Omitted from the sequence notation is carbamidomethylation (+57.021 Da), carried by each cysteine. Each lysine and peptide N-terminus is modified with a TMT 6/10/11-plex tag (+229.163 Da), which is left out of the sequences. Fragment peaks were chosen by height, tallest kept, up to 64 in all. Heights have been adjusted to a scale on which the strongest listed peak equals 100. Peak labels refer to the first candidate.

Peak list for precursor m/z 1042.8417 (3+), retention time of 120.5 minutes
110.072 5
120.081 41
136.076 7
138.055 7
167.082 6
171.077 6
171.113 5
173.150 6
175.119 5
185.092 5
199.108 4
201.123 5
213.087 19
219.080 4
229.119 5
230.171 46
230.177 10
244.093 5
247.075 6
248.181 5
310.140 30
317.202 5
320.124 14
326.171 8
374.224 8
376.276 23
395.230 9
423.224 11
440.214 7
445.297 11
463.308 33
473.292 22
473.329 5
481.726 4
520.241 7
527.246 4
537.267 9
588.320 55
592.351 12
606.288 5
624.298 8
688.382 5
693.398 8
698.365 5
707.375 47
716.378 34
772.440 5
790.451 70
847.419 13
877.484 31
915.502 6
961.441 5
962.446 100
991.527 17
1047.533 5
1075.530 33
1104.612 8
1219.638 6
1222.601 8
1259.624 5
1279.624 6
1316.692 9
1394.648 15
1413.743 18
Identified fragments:
376.276  y1
463.308  y2
592.351  y3
693.398  y4
790.451  y5
877.484  y6
991.527  y7
1104.612  y8
1219.638  y9
1316.692  y10
1413.743  y11
707.375  y11²⁺
317.202  b1
374.224  b2
473.292  b3
588.320  b4
716.378  b5
847.419  b6
962.446  b7
1075.530  b8
1222.601  b9
1279.624  b10
1394.648  b11
772.440  y5-H2O
698.365  b5-H2O
445.297  a3
688.382  a5
1047.533  a8
167.082  int SP-H2O
171.113  int TP-CO
185.092  int SP
199.108  int TP
201.123  int DL-CO
213.087  int PD
219.080  int MS
229.119  int DL
244.093  int DQ
247.075  int MD
310.140  int PPD
320.124  int FGD
326.171  int PDL
423.224  int PPDL
440.214  int PDLN
527.246  int PDLNS
537.267  int PPDLN
624.298  int PPDLNS
120.081  immonium F
230.171  tag ion
Suggested sequence: SGVDQMDLFGDMSTPPDLNSPTESK (0.99)
Calculated monoisotopic mass: 3125.4939 Da
Mass error: +3.0 ppm
Share of listed intensity explained: 90%
Cleavages seen: 22 of 24
From protein: Disabled homolog 2 (DAB2, P98082)
Neutral mass: 3125.503 Da

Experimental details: The sample was obtained from Homo sapiens. Sample details: run type: fraction series; material: cells; fraction: 4. Enzyme used for proteolysis: trypsin. For these measurements the instrument was Q Exactive HF and fragmentation was done by HCD.